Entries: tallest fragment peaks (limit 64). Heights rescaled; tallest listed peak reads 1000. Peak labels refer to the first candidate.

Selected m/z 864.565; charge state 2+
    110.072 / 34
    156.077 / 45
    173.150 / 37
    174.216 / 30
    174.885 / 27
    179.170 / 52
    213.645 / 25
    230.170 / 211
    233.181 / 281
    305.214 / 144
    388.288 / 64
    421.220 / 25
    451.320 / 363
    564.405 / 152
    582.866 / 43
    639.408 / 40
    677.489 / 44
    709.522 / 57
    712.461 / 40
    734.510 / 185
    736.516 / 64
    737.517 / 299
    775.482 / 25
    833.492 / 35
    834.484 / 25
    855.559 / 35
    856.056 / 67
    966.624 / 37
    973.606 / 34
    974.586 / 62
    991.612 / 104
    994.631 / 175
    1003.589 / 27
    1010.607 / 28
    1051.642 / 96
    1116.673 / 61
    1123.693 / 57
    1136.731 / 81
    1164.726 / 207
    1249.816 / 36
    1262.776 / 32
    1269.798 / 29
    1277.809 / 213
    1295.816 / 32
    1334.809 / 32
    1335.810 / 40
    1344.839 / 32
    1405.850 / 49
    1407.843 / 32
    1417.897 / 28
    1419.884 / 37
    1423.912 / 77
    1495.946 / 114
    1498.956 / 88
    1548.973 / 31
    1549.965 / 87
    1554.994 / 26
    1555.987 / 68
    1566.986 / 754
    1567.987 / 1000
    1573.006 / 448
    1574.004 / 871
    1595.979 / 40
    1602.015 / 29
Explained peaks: y1 (451.32), y2 (564.41), y3 (677.49), y4 (734.51), y6 (991.61), b1 (737.52), b4 (1051.64), b5 (1164.73), b5++ (582.87), b6 (1277.81), b6++ (639.41), y6-H2O (973.61), y6-NH3 (974.59), a1 (709.52), a3 (966.62), a5 (1136.73), a6 (1249.82), precursor-H2O++ (855.56), precursor-NH3++ (856.06), tag ion (305.21)
Putative peptide: [+304.2071]-K[+304.2071]QEGLLK[+304.2071]
Estimated probability: 95%
Molecular formula: C60[13C]21H141N13[15N]6O20; Theoretical neutral mass: 1727.1127 Da; Matched intensity: 30%; Backbone bonds with an ion: 5 of 6; Observed mass: 1727.115 Da; Stretches of unproven order: Q2-E3

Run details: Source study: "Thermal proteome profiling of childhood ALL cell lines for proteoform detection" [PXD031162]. The origin of the sample is Homo sapiens. The sample: material: cells; health: childhood B cell precursor acute lymphoblastic leukemia; extract: soluble protein after heat treatment; fraction: 55. Proteolytic enzyme: trypsin. How were the spectra acquired? On Q Exactive HF, using HCD.